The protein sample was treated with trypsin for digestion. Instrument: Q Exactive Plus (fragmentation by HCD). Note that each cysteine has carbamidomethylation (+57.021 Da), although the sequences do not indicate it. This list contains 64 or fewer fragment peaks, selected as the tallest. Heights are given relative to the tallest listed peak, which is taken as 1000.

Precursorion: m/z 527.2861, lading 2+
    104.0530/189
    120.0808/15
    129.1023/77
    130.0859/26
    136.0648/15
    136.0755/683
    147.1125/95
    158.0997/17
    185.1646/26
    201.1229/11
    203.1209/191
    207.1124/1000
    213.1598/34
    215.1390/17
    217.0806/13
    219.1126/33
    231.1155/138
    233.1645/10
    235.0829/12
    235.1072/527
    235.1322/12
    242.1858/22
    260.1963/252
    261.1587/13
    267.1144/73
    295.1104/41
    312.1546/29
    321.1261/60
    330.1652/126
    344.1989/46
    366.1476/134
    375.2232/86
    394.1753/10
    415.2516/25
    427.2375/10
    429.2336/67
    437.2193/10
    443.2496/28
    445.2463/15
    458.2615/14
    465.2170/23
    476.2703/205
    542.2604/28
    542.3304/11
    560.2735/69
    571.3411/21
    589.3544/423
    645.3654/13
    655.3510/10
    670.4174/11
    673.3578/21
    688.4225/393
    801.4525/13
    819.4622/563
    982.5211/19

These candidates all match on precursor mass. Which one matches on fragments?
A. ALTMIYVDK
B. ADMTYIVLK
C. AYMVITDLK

C; AYMVITDLK.

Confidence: firm
Interpreted peaks: 104.0530 -> M immonium, 129.1023 -> y1-H2O, 130.0859 -> y1-NH3, 136.0755 -> Y immonium, 147.1125 -> y1, 185.1646 -> internal VI-CO, 203.1209 -> internal MV-CO, 207.1124 -> a2, 213.1598 -> internal VI, 215.1390 -> internal IT, 217.0806 -> internal TD, 231.1155 -> internal MV, 235.1072 -> b2, 242.1858 -> y2-H2O, 260.1963 -> y2, 267.1144 -> internal YM-CO, 295.1104 -> internal YM, 312.1546 -> internal ITD-H2O, 330.1652 -> internal ITD, 344.1989 -> internal MVI, 366.1476 -> b3, 375.2232 -> y3, 394.1753 -> internal YMV, 429.2336 -> internal VITD, 437.2193 -> a4, 443.2496 -> internal ITDL, 445.2463 -> internal MVIT, 458.2615 -> y4-H2O, 465.2170 -> b4, 476.2703 -> y4, 571.3411 -> y5-H2O, 589.3544 -> y5, 670.4174 -> y6-H2O, 688.4225 -> y6, 801.4525 -> y7-H2O, 819.4622 -> y7, 982.5211 -> y8